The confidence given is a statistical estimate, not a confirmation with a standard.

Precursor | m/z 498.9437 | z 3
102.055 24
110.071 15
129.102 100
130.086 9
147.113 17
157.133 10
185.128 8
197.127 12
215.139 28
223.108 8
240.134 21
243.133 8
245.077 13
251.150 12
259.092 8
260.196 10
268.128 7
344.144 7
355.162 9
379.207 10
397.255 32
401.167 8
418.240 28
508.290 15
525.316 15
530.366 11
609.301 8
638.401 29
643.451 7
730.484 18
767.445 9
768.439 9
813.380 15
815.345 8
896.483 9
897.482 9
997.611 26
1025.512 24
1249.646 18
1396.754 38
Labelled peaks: y1 (147.113), y2 (260.196), y3 (397.255), y4 (525.316), y5 (638.401), y6 (767.445), y7 (896.483), y8 (1025.512), y1-18 (129.102), y1-17 (130.086), y4-17 (508.290), y10-18 (1249.646), b10-18^2 (609.301), internal LQH (379.207), imm(E) (102.055), imm(H) (110.071), y7 iso1 (897.482)
Call: VKELEEELQHLK - 99%
Modified residues: none | Calculated mass: 1493.8090 Da | Cleavages seen: 8 of 11 | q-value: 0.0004

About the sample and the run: Enzyme: trypsin. The spectra were recorded on Orbitrap Fusion Lumos.